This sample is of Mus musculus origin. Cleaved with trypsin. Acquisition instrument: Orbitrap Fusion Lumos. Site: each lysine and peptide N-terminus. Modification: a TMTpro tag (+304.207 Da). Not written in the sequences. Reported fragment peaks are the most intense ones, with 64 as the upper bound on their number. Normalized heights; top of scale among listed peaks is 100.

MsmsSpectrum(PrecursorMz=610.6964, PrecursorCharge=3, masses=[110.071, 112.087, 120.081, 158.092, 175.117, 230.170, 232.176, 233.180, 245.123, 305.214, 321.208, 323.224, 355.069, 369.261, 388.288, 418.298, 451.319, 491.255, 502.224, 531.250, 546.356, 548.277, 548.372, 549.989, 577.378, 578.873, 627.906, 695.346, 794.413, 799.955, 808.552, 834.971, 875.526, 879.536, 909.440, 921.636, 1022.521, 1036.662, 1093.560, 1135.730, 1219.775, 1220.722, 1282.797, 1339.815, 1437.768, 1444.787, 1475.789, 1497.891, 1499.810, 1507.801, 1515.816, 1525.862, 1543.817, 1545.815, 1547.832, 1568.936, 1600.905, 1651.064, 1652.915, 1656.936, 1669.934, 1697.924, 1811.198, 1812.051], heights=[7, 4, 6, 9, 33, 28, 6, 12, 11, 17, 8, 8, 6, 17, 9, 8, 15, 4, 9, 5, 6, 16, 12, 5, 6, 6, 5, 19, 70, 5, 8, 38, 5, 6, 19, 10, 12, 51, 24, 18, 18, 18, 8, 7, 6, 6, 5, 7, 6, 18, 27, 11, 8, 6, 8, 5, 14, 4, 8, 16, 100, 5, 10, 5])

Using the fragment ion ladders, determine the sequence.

The neutral mass is 1829.067 Da for the 3+ precursor at m/z 610.6964.

y series, read from the C-terminus, beginning at water plus a proton (19.018):
y1 175.117: +156.099 = R
y? 491.255: +316.138 = a gap (residues unknown)
y? 548.277: +57.022 = G
y? 695.346: +147.069 = F
y? 794.413: +99.067 = V
y? 909.440: +115.027 = D
y? 1022.521: +113.081 = L/I
y? 1093.560: +71.039 = A
Gap between the last y ion and the whole peptide (MH+): 736.51 = K(+304.21) with the terminal +304.21

b series from the N-terminal end, starting value H+ (1.007):
b2 808.552: +807.545 = maybe A + K(+304.21), after taking off the terminal +304.21; order not shown
b3 921.636: +113.084 = L/I
b4 1036.662: +115.026 = D
b5 1135.730: +99.068 = V
b6 1282.797: +147.067 = F
b7 1339.815: +57.018 = G
b9 1497.891: +158.076 = maybe A + S, or G + T; order not shown
b10 1568.936: +71.045 = A
Whole peptide (MH+, less water) minus the last b ion: 243.13 = maybe R + S; order not shown

Joining the ladders at b 1568.936 and y 175.117: 87.03 = S

What the steps support is KALDVFG(158.076 Da)ASR; they leave the rest open. Each L may be isoleucine.

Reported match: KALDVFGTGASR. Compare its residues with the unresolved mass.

158.076 = TG (calculated 158.069)
The whole peptide comes to 1829.066 Da, against 1829.067 measured.

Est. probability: 0.99
Annotation:
112.087	R-NH3 immonium
120.081	F immonium
158.092	y1-NH3
175.117	y1
245.123	y2-NH3
305.214	tag ion
369.261	b1^2
491.255	y5
531.250	y6-NH3
548.277	y6
695.346	y7
794.413	y8
808.552	b2
909.440	y9
921.636	b3
1022.521	y10
1036.662	b4
1093.560	y11
1135.730	b5
1282.797	b6
1339.815	b7
1497.891	b9
1568.936	b10